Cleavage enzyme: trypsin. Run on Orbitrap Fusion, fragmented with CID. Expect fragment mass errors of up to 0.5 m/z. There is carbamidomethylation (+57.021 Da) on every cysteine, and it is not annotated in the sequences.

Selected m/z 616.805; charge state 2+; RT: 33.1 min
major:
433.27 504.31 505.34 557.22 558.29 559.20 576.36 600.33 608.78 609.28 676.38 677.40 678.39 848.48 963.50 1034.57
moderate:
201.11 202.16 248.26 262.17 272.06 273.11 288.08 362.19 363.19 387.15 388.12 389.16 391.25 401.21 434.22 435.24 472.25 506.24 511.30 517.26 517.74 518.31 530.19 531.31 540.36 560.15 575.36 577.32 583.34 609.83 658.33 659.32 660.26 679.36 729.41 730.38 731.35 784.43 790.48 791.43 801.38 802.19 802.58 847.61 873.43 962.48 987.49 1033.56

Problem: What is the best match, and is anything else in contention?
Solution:
  AEADGITAAANTK - high, 99%

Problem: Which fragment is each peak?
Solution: 201.11: b2, 248.26: y2, 272.06: b3, 362.19: y3, 387.15: b4, 433.27: y4, 472.25: y10-H2O 2+, 504.31: y5, 517.26: y11 2+, 557.22: b6, 558.29: y6-NH3, 575.36: y6, 608.78: precursor-NH3 2+, 659.32: y7-NH3, 676.38: y7, 729.41: b8

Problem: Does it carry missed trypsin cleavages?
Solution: It has none.